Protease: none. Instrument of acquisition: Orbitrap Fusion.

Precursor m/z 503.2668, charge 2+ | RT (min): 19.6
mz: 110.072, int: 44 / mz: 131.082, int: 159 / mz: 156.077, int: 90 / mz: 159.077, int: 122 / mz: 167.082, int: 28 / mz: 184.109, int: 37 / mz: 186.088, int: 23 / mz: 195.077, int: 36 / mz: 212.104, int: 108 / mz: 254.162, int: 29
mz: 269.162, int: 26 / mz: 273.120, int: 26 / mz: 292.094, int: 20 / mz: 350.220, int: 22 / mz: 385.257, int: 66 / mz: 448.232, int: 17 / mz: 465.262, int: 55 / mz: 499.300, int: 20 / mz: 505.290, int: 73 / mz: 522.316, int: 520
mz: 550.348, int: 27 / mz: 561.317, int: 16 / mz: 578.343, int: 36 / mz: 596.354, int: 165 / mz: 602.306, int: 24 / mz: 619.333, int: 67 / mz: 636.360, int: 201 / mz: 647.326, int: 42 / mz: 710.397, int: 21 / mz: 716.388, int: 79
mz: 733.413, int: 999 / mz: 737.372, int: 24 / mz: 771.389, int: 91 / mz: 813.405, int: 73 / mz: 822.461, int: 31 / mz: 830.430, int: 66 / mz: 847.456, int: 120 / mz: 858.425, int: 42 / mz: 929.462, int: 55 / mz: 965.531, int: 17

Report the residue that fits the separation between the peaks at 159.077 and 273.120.
The separation is 114.043, consistent with asparagine (N) at residue mass 114.043.

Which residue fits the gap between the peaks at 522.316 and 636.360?
A residue mass of 114.043, that of asparagine (N), matches the observed gap of 114.044.

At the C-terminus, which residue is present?
That is histidine (H).

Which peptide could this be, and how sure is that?
SANPNPRLH
Certainty: near certain, 99%
Alternatives: none

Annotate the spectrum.
733.413: y6
522.316: y4
636.360: y5
131.082: a2
159.077: b2
847.456: y7
212.104: internal NP
156.077: y1
716.388: y6-NH3
505.290: y4-NH3
619.333: y5-NH3
830.430: y7-NH3
465.262: internal PNPR
110.072: immonium H
184.109: internal NP-CO
578.343: internal PNPRL
254.162: internal PR
273.120: b3
269.162: y2
737.372: b7
186.088: internal AN

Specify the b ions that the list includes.
b2, b3 and b7.